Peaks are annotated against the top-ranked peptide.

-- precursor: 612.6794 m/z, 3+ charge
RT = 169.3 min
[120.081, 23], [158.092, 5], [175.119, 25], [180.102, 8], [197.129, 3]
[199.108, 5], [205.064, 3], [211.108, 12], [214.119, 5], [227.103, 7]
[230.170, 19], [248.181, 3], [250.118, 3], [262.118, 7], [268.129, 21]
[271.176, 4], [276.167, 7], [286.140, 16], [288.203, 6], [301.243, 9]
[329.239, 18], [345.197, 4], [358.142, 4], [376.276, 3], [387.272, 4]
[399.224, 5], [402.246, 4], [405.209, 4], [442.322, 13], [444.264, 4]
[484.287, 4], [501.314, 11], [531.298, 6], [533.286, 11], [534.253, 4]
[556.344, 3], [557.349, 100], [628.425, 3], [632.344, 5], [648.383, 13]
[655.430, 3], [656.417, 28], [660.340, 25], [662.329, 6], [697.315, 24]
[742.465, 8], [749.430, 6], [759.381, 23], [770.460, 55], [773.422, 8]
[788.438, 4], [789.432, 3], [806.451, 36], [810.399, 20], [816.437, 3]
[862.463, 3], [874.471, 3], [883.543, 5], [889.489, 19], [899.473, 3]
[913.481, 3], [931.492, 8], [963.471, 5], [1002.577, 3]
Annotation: imm(F) at 120.08, y1-17 at 158.09, y1 at 175.12, int M[Oxidation]G at 205.06, int VN at 214.12, cleaved tag at 230.17, int FN at 262.12, y2-17 at 271.18, y2 at 288.20, a1 at 301.24, b1 at 329.24, y3 at 387.27, b2 at 442.32, y4-17 at 484.29, y4 at 501.31, b3 at 557.35, a4 at 628.43, y5 at 648.38, b4 at 656.42, a5 at 742.47, y6 at 749.43, b5 at 770.46, y7-18 at 788.44, y7-17 at 789.43, y7 at 806.45, b6 at 883.54, y8-64 at 889.49, y9-64 at 1002.58
Leading candidate: [TMT6plex]-VLDVNLM[Oxidation]GTFNVIR, probability 0.99
Mass error: -0.8 ppm
Source protein: 3-hydroxyacyl-CoA dehydrogenase type-2 (HSD17B10, Q99714)
Location: 117-130
Protein's organism: Homo sapiens
Residues whose order the peaks leave open: none

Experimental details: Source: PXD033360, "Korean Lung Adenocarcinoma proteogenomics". The sample material stems from Homo sapiens. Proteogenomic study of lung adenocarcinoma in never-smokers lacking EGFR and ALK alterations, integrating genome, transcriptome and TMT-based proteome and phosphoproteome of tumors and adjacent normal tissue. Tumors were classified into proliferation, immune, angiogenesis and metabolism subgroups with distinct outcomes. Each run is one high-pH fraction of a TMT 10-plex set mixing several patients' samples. The sample: material: lung tissue; clinical group: never-smoker lung adenocarcinoma without EGFR or ALK alteration; extract: tryptic peptides, high-pH reversed-phase fraction, global proteome; fraction: 17. enzyme=trypsin. Fragmentation was carried out by HCD, with Q Exactive as the instrument.